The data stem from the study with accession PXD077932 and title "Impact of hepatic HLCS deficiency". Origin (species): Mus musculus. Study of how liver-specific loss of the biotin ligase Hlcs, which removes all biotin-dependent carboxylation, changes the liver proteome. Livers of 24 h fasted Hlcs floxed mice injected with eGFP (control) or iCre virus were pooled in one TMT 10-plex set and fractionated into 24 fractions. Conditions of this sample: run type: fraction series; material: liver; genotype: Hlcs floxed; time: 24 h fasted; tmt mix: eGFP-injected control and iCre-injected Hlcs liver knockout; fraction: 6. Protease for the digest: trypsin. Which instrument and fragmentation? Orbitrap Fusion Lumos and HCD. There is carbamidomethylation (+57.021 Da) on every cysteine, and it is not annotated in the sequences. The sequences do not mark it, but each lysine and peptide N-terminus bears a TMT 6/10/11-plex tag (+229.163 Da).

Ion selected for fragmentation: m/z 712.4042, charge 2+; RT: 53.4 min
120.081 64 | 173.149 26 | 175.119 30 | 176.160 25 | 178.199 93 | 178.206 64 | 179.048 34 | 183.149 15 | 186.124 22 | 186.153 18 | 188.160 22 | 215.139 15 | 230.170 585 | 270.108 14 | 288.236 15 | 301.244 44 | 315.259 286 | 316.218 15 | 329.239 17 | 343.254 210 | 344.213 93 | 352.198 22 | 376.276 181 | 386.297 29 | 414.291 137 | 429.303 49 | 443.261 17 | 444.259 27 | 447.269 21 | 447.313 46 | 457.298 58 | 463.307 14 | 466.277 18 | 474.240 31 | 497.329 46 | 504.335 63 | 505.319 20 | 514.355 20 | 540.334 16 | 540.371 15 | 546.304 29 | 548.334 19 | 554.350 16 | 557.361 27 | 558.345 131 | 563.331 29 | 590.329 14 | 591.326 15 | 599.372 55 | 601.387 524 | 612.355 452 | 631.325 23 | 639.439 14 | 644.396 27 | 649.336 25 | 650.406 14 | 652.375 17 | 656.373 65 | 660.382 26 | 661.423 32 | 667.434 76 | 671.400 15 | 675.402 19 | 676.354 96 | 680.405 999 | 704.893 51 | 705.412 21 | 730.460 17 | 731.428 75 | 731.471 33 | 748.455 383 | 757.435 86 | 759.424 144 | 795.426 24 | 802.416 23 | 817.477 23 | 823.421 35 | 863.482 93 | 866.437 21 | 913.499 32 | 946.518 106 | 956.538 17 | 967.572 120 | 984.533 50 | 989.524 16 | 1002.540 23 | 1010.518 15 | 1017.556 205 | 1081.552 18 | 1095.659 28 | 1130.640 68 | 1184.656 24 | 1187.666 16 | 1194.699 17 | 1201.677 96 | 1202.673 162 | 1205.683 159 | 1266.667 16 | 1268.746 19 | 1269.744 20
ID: IAM[Oxidation]DFPGAK
Confidence: 0.99
Modified residues: oxidation on M3 | Formula: C59[13C]8H108N12[15N]2O17S | Calculated monoisotopic mass: 1422.7947 Da | Precursor error: -0.6 ppm | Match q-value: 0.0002 | Protein: Aminomethyltransferase, mitochondrial (Amt, Q8CFA2) | Position in protein: 298-306 | Protein's organism: Mus musculus | Measured neutral mass: 1422.794 Da | Stretches of unproven order: none
Fragment assignments: 120.081 Imm-F | 230.170 whole tag | 315.259 a1 | 343.254 b1 | 376.276 y1 | 386.297 a2 | 414.291 b2 | 429.303 y2-H2O | 447.313 y2 | 497.329 b3-CH4SO | 504.335 y3 | 601.387 y4 | 612.355 b4-CH4SO | 676.354 b4 | 680.405 precursor-CH4SO++ | 731.428 y5-NH3 | 748.455 y5 | 759.424 b5-CH4SO | 795.426 a5 | 823.421 b5 | 863.482 y6 | 913.499 b7-CH4SO | 946.518 y7-CH4SO | 984.533 b8-CH4SO | 1010.518 y7 | 1017.556 y8-CH4SO | 1081.552 y8